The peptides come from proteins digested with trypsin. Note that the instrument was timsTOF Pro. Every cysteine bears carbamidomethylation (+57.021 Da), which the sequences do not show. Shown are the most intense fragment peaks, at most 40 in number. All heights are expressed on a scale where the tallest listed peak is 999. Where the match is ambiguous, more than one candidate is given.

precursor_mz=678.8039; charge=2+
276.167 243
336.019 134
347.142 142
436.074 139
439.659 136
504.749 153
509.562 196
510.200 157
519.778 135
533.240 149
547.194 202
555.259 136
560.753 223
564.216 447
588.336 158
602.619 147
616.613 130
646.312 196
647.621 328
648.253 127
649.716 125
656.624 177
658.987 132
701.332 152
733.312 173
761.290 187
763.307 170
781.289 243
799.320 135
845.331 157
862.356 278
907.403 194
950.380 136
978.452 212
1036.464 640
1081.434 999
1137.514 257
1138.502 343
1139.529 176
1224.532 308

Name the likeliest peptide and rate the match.
FKPGESFGGETSN
Confidence: 0.99

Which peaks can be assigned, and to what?
b2+ 276.167 | y6-NH3+ 547.194 | b11-NH3++ 560.753 | y6+ 564.216 | b6+ 646.312 | y8-NH3+ 781.289 | b10+ 1036.464 | y11+ 1081.434 | b11+ 1137.514 | b12+ 1224.532

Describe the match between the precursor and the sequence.
The theoretical m/z is 678.8070, which gives an error of -4.5 ppm.

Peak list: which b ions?
b2, b6, b10, b11 and b12.